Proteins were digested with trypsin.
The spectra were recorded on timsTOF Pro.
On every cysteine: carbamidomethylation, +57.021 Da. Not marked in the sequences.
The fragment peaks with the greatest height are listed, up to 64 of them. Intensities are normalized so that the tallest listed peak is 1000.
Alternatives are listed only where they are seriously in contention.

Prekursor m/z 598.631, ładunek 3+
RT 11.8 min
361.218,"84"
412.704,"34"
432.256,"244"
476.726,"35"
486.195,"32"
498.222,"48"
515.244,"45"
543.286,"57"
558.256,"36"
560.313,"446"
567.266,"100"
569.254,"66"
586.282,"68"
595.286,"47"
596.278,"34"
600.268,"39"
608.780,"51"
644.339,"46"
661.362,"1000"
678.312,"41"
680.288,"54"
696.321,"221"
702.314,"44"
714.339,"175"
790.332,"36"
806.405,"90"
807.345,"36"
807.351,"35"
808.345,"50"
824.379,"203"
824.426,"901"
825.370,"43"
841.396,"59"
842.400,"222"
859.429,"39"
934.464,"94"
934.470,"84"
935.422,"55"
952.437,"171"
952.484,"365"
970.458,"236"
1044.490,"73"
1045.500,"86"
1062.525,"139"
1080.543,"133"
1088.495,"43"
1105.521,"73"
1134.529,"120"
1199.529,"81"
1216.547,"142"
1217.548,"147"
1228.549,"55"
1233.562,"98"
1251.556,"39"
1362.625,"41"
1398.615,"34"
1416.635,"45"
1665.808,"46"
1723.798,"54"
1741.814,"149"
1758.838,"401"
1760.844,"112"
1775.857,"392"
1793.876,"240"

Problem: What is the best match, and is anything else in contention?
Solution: {"QKEEAQQQYTQAVSR": 0.99}

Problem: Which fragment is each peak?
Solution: y3 = 361.218, y4 = 432.256, b8-H2O++ = 476.726, b4-NH3 = 498.222, b4 = 515.244, y5-NH3 = 543.286, b9-H2O++ = 558.256, y5 = 560.313, b9++ = 567.266, b5-NH3 = 569.254, b5 = 586.282, b10-H2O++ = 608.780, y6-NH3 = 644.339, y6 = 661.362, b6 = 714.339, y7 = 824.426, b7-NH3 = 825.370, b7 = 842.400, y8-H2O = 934.470, y8 = 952.484, b8 = 970.458, y9-H2O = 1062.525, y9 = 1080.543, b10-H2O = 1216.547, b10-NH3 = 1217.548, b11 = 1362.625, b12-NH3 = 1416.635, y14 = 1665.808, precursor = 1793.876

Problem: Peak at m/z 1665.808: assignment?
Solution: At m/z 1665.808 the ion is y14, which denotes the last 14 residues (KEEAQQQYTQAVSR), charge 1+.

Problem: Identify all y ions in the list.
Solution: y3, y4, y5, y6, y7, y8, y9 and y14.

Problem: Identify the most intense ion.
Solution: The m/z 661.362 peak is y6, meaning the last 6 residues (TQAVSR), charge 1+.